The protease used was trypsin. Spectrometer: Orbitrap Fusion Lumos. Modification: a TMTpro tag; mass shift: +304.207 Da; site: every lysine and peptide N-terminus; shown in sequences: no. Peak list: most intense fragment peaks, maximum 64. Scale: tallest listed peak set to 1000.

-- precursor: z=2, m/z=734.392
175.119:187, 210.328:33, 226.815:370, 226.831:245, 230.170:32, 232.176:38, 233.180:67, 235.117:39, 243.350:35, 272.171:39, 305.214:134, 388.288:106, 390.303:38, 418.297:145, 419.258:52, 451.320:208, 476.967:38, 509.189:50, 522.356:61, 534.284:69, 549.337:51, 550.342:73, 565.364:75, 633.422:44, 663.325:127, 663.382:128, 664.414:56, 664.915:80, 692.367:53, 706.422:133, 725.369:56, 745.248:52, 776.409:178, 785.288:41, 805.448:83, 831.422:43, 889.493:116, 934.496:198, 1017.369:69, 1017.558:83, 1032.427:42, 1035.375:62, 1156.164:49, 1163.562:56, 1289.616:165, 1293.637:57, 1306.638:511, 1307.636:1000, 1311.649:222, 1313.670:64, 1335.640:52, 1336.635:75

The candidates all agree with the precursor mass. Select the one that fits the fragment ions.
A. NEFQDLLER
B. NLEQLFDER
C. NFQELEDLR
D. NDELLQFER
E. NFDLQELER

Candidate D. Ion matches (b and y): 2 for A, 2 for B, 2 for C, 10 for D and 2 for E.

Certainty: very strong
Peak identities:
y1 175.119
cleaved tag 305.214
b1 419.258
b2 534.284
b3 663.325
y5 692.367
b4 776.409
y6 805.448
b5 889.493
y7 934.496
b6 1017.558